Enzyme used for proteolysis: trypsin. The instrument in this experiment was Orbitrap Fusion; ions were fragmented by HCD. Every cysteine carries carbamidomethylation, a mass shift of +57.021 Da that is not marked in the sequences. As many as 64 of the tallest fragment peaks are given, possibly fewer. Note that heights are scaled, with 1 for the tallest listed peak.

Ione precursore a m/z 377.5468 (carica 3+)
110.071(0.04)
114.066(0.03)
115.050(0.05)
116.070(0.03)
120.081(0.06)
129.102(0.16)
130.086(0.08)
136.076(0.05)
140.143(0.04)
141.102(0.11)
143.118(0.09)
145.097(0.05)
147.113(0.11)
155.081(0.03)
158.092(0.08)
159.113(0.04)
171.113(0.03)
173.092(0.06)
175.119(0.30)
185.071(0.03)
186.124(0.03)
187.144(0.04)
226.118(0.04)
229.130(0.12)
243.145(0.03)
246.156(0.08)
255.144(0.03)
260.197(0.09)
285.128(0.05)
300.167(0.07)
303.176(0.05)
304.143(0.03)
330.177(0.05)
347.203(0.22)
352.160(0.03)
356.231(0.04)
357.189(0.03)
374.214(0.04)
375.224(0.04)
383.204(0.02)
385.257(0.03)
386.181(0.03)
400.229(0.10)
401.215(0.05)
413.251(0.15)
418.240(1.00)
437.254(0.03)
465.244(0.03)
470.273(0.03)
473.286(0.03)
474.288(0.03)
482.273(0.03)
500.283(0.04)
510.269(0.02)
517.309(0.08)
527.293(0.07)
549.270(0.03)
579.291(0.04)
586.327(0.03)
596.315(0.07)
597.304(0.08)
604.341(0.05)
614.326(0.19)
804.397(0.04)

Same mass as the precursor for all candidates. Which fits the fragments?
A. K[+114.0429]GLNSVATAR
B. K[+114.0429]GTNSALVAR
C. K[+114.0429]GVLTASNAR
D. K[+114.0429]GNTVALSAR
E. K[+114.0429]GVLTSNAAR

K[+114.0429]GLNSVATAR, labeled A. Match counts for b and y ions: 10 for A, 4 for B, 3 for C, 5 for D and 3 for E.

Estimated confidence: 0.99
Peak labels: y4+ (418.240), y1+ (175.119), y3+ (347.203), b5+ (614.326), b3+ (413.251), y2-NH3+ (229.130), y4-H2O+ (400.229), int. GL-CO (143.118), y2+ (246.156), y1-NH3+ (158.092), y5+ (517.309), b5-NH3+ (597.304), b4+ (527.293), b2+ (300.167), b5-H2O+ (596.315), int. AT (173.092), y4-NH3+ (401.215), y6+ (604.341), y3-NH3+ (330.177), int. AT-CO (145.097), y5-NH3+ (500.283), int. AT-H2O (155.081), a3+ (385.257), int. GL (171.113), y6-H2O+ (586.327), b4-H2O++ (255.144), b4-NH3+ (510.269)